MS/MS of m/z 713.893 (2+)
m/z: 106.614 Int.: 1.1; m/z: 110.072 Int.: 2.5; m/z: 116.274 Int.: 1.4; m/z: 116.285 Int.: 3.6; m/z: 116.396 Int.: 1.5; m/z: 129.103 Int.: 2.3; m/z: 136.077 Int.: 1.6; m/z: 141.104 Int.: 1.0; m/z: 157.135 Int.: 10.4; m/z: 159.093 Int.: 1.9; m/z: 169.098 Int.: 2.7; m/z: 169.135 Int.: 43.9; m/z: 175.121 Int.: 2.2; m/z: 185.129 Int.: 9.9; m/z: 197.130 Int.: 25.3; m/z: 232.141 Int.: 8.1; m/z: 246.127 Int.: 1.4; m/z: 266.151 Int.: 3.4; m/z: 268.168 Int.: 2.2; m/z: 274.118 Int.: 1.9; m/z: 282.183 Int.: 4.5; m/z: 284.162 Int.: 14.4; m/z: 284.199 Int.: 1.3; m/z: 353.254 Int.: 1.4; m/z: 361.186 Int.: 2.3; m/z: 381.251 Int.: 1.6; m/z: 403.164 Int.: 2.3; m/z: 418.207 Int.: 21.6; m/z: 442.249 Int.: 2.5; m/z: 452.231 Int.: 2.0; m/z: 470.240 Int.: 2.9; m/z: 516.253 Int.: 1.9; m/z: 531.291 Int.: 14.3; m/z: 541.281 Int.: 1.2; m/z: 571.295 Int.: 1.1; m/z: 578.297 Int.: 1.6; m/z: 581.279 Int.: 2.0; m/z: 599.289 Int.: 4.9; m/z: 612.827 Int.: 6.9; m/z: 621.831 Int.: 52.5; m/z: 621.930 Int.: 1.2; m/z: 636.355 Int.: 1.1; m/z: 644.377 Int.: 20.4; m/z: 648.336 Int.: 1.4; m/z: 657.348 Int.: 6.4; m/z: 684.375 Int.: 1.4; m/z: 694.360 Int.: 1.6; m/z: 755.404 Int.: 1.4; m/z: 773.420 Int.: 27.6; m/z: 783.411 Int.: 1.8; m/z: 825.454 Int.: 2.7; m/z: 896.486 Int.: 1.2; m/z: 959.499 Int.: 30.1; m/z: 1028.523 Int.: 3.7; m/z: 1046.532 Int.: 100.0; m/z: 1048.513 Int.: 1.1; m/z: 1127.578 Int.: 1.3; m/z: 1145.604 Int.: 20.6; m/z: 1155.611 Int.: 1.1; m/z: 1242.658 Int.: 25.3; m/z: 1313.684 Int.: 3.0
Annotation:
175.12: y1 +R
232.14: y2 +G
361.19: y3 +E
418.21: y4 +G
531.29: y5 +L
644.38: y6 +L
773.42: y7 +E
959.50: y8 +W
1046.53: y9 +S
1145.60: y10 +V
1242.66: y11 +P
621.83: y11++
1313.68: y12 +A
657.35: y12++
185.13: b2 +IA
282.18: b3 +P
381.25: b4 +V
783.41: b7 +SWE
896.49: b8 +L
755.40: y7-H2O
1028.52: y9-H2O
1127.58: y10-H2O
612.83: y11-H2O++
648.34: y12-H2O++
636.36: b6-H2O
157.14: a2
353.25: a4
141.10: internal AP-CO
169.10: internal AP
169.14: internal PV-CO
197.13: internal PV
246.13: internal SW-CO
266.15: internal PVS-H2O
268.17: internal APV
274.12: internal SW
284.16: internal PVS
284.20: internal LLG
403.16: internal SWE
470.24: internal PVSW
599.29: internal PVSWE
159.09: immonium W
Top candidate: IAPVSWELLGEGR
Posterior probability: 0.99
Also possible: none found
PTMs: none
Molecular formula: C65H103N17O19
Share of listed intensity explained: 93%
Bond coverage: 12 of 12
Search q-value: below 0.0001
Protein match: Electron transfer flavoprotein subunit alpha (DEACI_2542, A0A8S0WGG4)
Protein's organism: Acididesulfobacillus acetoxydans
Residues the ladder does not order: none

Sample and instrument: The specimen is from Acididesulfobacillus acetoxydans. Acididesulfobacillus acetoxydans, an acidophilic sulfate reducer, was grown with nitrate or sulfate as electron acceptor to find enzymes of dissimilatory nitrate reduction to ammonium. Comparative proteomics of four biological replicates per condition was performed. Experimental condition: strain: DSM 29876; material: cells; medium: anoxic basal medium with glycerol and yeast extract; time: mid-exponential phase; treatment: nitrate as electron acceptor (20 mM nitrate). Proteins were proteolysed with trypsin. Note that the data were acquired on Orbitrap Exploris 480 with HCD fragmentation.